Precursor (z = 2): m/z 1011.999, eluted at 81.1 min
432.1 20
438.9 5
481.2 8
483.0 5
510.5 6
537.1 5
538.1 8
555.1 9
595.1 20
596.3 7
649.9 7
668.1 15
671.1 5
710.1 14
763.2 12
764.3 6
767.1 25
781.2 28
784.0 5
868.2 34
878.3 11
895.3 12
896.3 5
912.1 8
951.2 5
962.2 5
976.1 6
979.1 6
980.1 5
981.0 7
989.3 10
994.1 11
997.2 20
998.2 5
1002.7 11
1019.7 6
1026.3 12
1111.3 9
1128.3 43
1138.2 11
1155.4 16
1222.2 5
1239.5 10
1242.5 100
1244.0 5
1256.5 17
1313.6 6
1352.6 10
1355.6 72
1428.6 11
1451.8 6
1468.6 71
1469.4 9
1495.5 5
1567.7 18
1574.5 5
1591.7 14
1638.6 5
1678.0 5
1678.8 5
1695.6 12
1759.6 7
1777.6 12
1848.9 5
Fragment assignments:
* 432.1 = y4
* 595.1 = y5
* 710.1 = y6
* 767.1 = y7
* 868.2 = y8
* 997.2 = y9
* 1128.3 = y10
* 1242.5 = y11
* 1355.6 = y12
* 1468.6 = y13
* 1567.7 = y14
* 1638.6 = y15
* 1695.6 = y16
* 555.1 = b7
* 668.1 = b8
* 781.2 = b9
* 895.3 = b10
* 1026.3 = b11
* 1155.4 = b12
* 1256.5 = b13
* 1313.6 = b14
* 1428.6 = b15
* 1591.7 = b16
* 1777.6 = b18
* 1848.9 = b19
* 1111.3 = y10-NH3
* 438.9 = b6-NH3
* 537.1 = b7-H2O
* 538.1 = b7-NH3
* 763.2 = b9-H2O
* 878.3 = b10-NH3
* 1239.5 = b13-NH3
* 1574.5 = b16-NH3
* 1759.6 = b18-H2O
* 1002.7 = parent-H2O(2+)
* 596.3 = y5 iso1
* 896.3 = b10 iso1
* 998.2 = y9 iso1
* 1469.4 = y13 iso1
Best candidate: GQAAGAVLLNMETGDYSVAR (confidence 0.99)
Modified residues: none
Molecular formula: C85H139N25O30S
Calculated mass: 2021.9840 Da
Intensity explained: 81%
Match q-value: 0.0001
Order not fixed by the main ion series: G1-A4, S17-V18

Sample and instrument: Enzymatic digestion was performed using trypsin. Spectra from Orbitrap Fusion Lumos, fragmentation method CID. Fragment m/z values are accurate only to about 0.5.